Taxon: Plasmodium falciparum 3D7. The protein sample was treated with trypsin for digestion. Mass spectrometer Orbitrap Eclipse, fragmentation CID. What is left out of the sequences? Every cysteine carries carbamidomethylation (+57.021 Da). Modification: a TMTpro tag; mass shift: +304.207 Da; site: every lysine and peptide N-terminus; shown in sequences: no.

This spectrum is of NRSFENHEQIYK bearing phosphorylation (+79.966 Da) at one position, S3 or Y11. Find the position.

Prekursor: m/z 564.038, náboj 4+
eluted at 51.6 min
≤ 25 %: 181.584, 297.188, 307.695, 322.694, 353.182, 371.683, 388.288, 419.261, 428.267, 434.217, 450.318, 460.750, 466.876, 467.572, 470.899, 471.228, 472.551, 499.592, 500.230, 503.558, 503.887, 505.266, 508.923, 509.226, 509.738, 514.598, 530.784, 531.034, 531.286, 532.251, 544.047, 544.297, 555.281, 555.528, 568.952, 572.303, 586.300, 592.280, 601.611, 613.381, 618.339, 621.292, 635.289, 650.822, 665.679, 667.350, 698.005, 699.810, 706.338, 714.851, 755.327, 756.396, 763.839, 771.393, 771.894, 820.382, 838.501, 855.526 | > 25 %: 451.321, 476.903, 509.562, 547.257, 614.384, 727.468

Answer: S3 (NRS(+79.97)FENHEQIYK). Modification at S3 explains b9+++ at 509.562, b10+++ at 547.257 and y2+ at 614.384; modification at Y11 does not.

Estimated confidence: 0.99
Annotation: 307.70 [y2++] | 322.69 [b3-H3PO4++] | 371.68 [b3++] | 419.26 [b1+] | 428.27 [y4++] | 451.32 [y1+] | 460.75 [b5-H3PO4++] | 466.88 [b8+++] | 509.56 [b9+++] | 509.74 [b5++] | 547.26 [b10+++] | 586.30 [b7-H3PO4++] | 601.61 [b11+++] | 614.38 [y2+] | 618.34 [y7++] | 635.29 [b7++] | 650.82 [b8-H3PO4++] | 699.81 [b8++] | 714.85 [b9-H3PO4++] | 727.47 [y3+] | 755.33 [b9-NH3++] | 756.40 [y9++] | 763.84 [b9++] | 771.39 [b10-H3PO4++] | 771.89 [b10-H3PO4++ iso1] | 820.38 [b10++] | 838.50 [y4-NH3+] | 855.53 [y4+]